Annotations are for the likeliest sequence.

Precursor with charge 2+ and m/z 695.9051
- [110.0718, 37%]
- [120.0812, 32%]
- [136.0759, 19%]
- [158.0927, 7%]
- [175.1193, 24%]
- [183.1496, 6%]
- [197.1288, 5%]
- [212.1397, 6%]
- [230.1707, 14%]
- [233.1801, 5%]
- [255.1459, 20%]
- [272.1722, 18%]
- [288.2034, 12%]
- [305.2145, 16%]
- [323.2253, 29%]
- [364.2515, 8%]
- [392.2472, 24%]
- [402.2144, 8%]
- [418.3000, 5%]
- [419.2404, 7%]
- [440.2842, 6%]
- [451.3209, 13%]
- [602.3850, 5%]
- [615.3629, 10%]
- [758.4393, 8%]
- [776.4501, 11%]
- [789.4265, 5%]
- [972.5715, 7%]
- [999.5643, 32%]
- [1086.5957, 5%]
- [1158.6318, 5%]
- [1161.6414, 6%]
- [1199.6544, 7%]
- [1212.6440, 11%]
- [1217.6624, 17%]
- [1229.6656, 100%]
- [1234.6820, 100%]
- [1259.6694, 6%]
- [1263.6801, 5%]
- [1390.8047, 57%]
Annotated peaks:
y1 +R	175.1193
y2 +P	272.1722
y3 +F	419.2404
y5 +PV	615.3629
y7 +SS	789.4265
y9 +PL	999.5643
b1 +[TMTpro]-S	392.2472
b3 +PL	602.3850
b5 +SS	776.4501
b7 +PV	972.5715
y1-17	158.0927
y2-17	255.1459
y3-17	402.2144
b5-18	758.4393
a1	364.2515
p	1390.8047
imm. F	120.0812
intact tag	305.2145
Peptide: [TMTpro]-SPLSSPVFPR (99%)
PTMs: a TMTpro tag on the N-terminus
Precursor error: +1.1 ppm
Cleavages seen: 6 of 9
Species: Homo sapiens
Neutral mass: 1389.796 Da
Cleavage: one end was not made by the enzyme
Order taken from the database: P2-L3, P6-V7

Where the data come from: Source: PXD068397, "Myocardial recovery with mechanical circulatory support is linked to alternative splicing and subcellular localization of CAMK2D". Organism of origin: Homo sapiens. Digested with trypsin. Instrument used: Q Exactive HF-X. Fragments with a clear isotope pattern were recalculated as singly charged ions.